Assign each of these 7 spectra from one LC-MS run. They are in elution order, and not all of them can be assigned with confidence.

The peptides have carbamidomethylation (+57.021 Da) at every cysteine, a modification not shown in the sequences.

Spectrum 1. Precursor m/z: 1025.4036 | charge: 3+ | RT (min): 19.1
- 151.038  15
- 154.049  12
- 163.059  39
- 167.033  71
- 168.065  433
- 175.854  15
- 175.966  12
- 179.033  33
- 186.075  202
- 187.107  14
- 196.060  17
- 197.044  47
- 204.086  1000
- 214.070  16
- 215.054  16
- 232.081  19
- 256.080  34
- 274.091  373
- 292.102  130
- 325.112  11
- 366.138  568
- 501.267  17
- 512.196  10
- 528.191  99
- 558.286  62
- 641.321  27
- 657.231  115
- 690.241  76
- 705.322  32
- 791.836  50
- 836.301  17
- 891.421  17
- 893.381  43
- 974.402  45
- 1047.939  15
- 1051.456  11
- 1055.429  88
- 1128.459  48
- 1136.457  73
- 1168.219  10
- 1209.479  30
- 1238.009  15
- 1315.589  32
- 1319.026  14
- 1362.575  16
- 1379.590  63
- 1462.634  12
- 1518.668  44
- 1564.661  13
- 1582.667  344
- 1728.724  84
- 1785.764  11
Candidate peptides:
  DVN(+1694.60)CSVM(+15.99)GPQEK (90%)
Assigned peaks: 168.07 [oxonium HexNAc-2H2O] | 186.08 [oxonium HexNAc-H2O] | 187.11 [a(2)] | 204.09 [oxonium HexNAc] | 274.09 [oxonium NeuAc-H2O] | 292.10 [oxonium NeuAc] | 366.14 [oxonium HexHexNAc] | 501.27 [y(4)] | 512.20 [oxonium HexHexNAcFuc] | 528.19 [oxonium Hex2HexNAc] | 558.29 [y(5)] | 641.32 [y(6)-64] | 657.23 [oxonium HexHexNAcNeuAc] | 705.32 [y(6)] | 791.84 [Y1^2+] | 891.42 [y(8)] | 893.38 [Y2^2+] | 974.40 [Y3^2+] | 1051.46 [y(9)] | 1055.43 [Y4^2+] | 1136.46 [Y5^2+] | 1379.59 [Y0] | 1582.67 [Y1] | 1728.72 [Y1+Fuc]

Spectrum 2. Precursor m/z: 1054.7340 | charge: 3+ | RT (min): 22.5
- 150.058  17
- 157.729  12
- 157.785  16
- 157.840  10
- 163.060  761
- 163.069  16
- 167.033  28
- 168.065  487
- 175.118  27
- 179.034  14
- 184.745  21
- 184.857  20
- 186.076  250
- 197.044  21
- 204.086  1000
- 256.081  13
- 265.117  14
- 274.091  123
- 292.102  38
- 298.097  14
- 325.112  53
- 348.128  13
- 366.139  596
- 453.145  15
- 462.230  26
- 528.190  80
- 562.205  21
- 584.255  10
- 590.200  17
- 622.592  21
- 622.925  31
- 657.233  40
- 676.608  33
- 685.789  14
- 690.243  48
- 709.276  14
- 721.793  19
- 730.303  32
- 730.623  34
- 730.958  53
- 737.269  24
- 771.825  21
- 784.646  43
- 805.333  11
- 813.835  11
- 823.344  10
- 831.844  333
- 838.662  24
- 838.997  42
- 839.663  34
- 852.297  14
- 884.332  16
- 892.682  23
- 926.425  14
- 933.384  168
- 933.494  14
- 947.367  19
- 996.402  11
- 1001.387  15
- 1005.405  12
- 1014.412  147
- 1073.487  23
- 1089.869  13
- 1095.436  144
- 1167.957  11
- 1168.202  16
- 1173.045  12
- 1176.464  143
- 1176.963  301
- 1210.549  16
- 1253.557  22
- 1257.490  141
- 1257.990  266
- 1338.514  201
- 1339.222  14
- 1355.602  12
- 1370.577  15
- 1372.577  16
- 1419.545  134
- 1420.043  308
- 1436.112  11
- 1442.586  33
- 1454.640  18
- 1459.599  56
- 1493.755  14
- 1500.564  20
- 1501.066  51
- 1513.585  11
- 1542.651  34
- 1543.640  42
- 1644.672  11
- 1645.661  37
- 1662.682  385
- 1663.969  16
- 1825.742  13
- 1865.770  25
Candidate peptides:
  YECHFFNGTER, glycosylated (about 1703 Da of glycan, composition uncertain) (90%)
Assigned peaks: 168.07 [oxonium HexNAc-2H2O] | 175.12 [y(1)] | 186.08 [oxonium HexNAc-H2O] | 204.09 [oxonium HexNAc] | 265.12 [a(2)] | 298.10 [int CH] | 366.14 [oxonium HexHexNAc] | 453.15 [b(3)] | 462.23 [y(4)] | 528.19 [oxonium Hex2HexNAc] | 562.21 [a(4)] | 584.26 [y(9)^2+] | 590.20 [b(4)] | 622.59 [Y2^3+] | 622.93 [Y2^3+ iso1] | 676.61 [Y3^3+] | 709.28 [a(5)] | 730.30 [Y0^2+] | 730.62 [Y4^3+] | 730.96 [Y4^3+ iso1] | 737.27 [b(5)] | 784.65 [Y5^3+] | 831.84 [Y1^2+] | 884.33 [b(6)] | 933.38 [Y2^2+] | 1014.41 [Y3^2+] | 1095.44 [Y4^2+] | 1176.46 [Y5^2+] | 1176.96 [Y5^2+ iso1] | 1459.60 [Y0] | 1662.68 [Y1] | 1865.77 [Y2]

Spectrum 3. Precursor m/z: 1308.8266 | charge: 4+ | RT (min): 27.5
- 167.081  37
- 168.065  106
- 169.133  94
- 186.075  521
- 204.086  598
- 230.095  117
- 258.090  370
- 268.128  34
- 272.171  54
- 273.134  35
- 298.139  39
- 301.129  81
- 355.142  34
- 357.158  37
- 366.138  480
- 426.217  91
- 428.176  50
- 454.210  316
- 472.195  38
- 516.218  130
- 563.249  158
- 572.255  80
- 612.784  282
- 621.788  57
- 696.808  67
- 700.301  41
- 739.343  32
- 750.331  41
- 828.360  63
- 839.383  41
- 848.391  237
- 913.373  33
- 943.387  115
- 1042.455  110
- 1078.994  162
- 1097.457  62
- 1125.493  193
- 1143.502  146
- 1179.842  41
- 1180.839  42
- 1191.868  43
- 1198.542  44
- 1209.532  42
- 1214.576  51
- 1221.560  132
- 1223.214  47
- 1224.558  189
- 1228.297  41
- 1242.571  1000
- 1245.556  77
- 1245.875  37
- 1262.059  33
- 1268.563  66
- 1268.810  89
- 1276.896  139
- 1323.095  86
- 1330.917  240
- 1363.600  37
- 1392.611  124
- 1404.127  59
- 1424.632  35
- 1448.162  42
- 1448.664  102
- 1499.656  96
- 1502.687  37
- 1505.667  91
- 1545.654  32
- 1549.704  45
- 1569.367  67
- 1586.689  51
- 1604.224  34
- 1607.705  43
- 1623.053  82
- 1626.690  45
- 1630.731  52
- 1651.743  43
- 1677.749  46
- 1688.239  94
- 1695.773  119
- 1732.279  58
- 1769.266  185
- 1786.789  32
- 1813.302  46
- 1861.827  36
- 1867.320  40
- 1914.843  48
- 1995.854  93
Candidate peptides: no reliable match

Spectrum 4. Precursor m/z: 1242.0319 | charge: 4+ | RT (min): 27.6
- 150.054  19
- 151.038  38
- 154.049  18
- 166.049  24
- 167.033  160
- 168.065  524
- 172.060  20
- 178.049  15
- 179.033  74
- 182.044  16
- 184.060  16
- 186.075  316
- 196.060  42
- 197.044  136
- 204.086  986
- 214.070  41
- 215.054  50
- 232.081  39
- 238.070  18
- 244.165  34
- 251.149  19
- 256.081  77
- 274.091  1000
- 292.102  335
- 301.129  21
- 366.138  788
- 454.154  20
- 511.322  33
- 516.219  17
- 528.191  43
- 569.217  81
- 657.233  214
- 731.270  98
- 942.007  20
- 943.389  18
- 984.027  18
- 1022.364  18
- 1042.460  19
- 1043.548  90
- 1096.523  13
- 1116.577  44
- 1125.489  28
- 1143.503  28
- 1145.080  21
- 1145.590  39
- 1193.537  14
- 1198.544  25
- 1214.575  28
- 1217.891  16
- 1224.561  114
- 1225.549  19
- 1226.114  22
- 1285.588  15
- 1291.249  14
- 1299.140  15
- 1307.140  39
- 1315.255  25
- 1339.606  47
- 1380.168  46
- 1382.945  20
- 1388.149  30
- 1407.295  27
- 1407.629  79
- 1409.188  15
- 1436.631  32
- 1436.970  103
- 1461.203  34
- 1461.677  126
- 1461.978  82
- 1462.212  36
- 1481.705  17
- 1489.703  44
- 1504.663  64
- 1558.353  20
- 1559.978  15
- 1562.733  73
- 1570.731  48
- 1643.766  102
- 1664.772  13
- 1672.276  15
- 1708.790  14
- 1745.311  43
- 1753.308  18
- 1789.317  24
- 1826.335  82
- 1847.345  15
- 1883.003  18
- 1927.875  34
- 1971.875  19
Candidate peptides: not identified

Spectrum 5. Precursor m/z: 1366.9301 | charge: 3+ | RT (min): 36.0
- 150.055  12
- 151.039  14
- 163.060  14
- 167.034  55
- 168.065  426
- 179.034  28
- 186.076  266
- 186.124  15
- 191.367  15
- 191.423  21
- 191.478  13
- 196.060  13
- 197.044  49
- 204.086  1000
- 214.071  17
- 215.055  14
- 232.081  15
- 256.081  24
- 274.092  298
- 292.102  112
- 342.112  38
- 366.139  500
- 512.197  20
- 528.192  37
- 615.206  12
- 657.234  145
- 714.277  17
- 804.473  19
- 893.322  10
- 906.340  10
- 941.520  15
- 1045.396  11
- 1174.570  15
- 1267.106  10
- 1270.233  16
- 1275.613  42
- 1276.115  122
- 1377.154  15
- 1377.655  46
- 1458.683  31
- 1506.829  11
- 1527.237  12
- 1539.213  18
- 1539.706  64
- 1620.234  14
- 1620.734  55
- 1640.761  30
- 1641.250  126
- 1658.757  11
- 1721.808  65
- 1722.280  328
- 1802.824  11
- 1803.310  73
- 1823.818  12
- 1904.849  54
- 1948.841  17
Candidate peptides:
  LAGKPTHVNVSVVMAEVDGTCY with an N-glycan of about 1752 Da, composition not settled (90%)
Assigned peaks: 168.07 [oxonium HexNAc-2H2O] | 186.08 [oxonium HexNAc-H2O] | 186.12 [int GK] | 204.09 [oxonium HexNAc] | 274.09 [oxonium NeuAc-H2O] | 292.10 [oxonium NeuAc] | 342.11 [y(2)] | 366.14 [oxonium HexHexNAc] | 528.19 [oxonium Hex2HexNAc] | 615.21 [y(5)] | 657.23 [oxonium HexHexNAcNeuAc] | 714.28 [y(6)] | 804.47 [b(8)] | 1045.40 [y(9)] | 1275.61 [Y1^2+] | 1276.12 [Y1^2+ iso1] | 1377.15 [Y2^2+] | 1377.66 [Y2^2+ iso1] | 1539.21 [Y4^2+] | 1539.71 [Y4^2+ iso1] | 1620.23 [Y5^2+]

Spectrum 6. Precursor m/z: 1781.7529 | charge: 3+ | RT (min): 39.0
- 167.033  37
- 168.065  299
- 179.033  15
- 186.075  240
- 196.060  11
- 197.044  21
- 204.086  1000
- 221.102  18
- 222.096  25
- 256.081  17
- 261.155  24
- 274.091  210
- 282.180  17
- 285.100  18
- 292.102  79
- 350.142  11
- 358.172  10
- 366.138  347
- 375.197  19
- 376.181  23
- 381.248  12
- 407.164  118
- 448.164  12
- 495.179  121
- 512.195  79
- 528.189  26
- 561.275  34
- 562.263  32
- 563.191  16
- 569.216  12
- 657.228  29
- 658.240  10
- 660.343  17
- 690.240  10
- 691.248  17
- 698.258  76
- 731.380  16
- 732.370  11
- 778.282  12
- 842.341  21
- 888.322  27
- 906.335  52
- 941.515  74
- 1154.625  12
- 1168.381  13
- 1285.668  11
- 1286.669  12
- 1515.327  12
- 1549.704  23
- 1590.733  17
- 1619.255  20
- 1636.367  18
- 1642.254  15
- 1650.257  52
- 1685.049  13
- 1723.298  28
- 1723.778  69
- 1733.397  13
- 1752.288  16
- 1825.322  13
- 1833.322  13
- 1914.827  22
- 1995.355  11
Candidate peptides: no peptide assigned

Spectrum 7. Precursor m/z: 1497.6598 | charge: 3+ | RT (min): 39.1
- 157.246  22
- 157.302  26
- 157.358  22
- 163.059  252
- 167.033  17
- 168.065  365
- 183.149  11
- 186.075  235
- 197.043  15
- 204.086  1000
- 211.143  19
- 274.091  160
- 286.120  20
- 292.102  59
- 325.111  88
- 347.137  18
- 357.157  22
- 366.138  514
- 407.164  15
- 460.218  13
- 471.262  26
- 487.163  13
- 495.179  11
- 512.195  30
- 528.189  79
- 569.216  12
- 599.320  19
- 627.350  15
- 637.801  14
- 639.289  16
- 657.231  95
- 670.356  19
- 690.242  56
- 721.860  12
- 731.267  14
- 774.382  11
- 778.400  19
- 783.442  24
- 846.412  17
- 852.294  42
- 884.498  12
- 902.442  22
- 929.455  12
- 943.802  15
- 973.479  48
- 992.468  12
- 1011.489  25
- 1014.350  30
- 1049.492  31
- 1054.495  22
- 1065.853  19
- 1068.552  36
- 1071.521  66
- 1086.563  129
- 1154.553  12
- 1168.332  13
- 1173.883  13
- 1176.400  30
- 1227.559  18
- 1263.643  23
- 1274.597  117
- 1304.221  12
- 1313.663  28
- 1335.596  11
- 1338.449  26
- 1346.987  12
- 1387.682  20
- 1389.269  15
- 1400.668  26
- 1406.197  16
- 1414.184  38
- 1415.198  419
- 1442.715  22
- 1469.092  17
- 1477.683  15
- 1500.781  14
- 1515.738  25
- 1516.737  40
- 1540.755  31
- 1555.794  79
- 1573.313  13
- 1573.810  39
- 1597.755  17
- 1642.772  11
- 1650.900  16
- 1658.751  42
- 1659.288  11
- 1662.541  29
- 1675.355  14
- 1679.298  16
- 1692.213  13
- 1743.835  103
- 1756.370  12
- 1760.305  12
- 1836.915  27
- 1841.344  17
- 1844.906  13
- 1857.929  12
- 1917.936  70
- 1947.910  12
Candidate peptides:
  MATPLLM(+15.99)QALPMGALPQGPMQNATK carrying about 1865 Da of N-glycan of unsettled composition (90%)
Assigned peaks: 168.07 [oxonium HexNAc-2H2O] | 183.15 [int PL-28] | 186.08 [oxonium HexNAc-H2O] | 204.09 [oxonium HexNAc] | 211.14 [int PL] | 286.12 [b(3)-18] | 347.14 [int M(+15.99)QA] | 357.16 [int PMQ] | 366.14 [oxonium HexHexNAc] | 460.22 [int LM(+15.99)QA] | 471.26 [int PLLM(+15.99)] | 528.19 [oxonium Hex2HexNAc] | 599.32 [int PLLM(+15.99)Q] | 627.35 [b(6)] | 639.29 [int PQGPMQ] | 670.36 [int PLLM(+15.99)QA] | 774.38 [b(7)] | 846.41 [y(8)] | 902.44 [b(8)] | 943.80 [Y1^3+] | 973.48 [b(9)] | 1011.49 [Y2^3+] | 1054.50 [y(10)-17] | 1068.55 [b(10)-18] | 1071.52 [y(10)] | 1086.56 [b(10)] | 1313.66 [Y0^2+] | 1415.20 [Y1^2+] | 1442.72 [b(14)] | 1516.74 [Y2^2+] | 1540.76 [y(15)] | 1555.79 [b(15)] | 1597.76 [Y3^2+]

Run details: The proteins underwent trypsin digestion. Fragmentation used: HCD.